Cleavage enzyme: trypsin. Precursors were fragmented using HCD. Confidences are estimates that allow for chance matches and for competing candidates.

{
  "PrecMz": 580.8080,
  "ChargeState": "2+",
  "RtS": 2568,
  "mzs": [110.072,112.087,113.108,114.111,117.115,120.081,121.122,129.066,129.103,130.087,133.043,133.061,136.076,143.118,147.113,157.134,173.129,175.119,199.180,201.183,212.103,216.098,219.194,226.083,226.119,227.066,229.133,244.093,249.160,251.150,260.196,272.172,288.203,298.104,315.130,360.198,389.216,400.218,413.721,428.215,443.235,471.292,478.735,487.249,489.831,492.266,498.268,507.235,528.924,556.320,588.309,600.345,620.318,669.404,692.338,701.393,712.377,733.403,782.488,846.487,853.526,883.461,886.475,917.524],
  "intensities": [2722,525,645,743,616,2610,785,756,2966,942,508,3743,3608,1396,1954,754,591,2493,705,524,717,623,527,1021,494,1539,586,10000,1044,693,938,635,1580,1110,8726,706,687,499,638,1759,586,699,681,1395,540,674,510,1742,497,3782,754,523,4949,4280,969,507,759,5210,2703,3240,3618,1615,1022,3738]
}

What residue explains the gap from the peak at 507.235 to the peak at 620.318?
The observed gap, 113.083, agrees with the residue mass of leucine or isoleucine (L/I), 113.084.

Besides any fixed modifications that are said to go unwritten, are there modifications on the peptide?
Yes, it has oxidation on M7.

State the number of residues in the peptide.
The peptide has 10 residues.

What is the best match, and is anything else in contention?
DQALILM(ox)NAR
Match probability: 99%

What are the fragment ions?
175.119 is y1 | 360.198 is y3 | 507.235 is y4 | 620.318 is y5 | 733.403 is y6 | 846.487 is y7 | 917.524 is y8 | 244.093 is b2 | 315.130 is b3 | 428.215 is b4 | 443.235 is y4-CH4SO | 556.320 is y5-CH4SO | 669.404 is y6-CH4SO | 782.488 is y7-CH4SO | 853.526 is y8-CH4SO | 226.083 is b2-H2O | 227.066 is b2-NH3 | 298.104 is b3-NH3 | 216.098 is a2 | 400.218 is a4 | 112.087 is immonium R-NH3

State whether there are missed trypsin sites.
The peptide contains none.